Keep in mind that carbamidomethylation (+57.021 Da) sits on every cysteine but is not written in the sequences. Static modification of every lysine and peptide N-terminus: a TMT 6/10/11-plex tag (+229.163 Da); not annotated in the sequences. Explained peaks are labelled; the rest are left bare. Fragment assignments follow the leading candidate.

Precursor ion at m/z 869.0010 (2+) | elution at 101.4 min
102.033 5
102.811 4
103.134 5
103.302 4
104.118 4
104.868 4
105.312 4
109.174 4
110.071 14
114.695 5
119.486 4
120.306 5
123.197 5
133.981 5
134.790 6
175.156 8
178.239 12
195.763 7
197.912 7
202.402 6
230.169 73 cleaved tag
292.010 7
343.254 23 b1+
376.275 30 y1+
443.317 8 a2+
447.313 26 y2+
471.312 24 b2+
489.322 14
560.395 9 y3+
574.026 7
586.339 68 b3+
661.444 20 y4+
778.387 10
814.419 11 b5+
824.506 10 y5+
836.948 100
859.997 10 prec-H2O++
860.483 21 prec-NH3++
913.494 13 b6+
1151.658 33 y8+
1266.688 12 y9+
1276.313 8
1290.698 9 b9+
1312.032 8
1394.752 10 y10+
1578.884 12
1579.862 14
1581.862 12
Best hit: LQN(+0.98)NNVYTIAK, 99%
Modified residues: deamidation on N3
Calculated mass: 1735.9874 Da
Precursor error: +0.0 ppm
Share of listed intensity explained: 57%
Cleavages seen: 9 of 10
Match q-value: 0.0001
Source protein: AP complex subunit beta (AP2B1, A0ABI7YT77)
Neutral mass: 1735.987 Da
Stretches of unproven order: none

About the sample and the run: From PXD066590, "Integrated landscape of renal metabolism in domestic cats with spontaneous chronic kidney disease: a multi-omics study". The sample was sourced from Felis catus. Sample conditions: material: kidney cortex. Proteolytic enzyme: trypsin. Mass spectrometer: Orbitrap Fusion Lumos.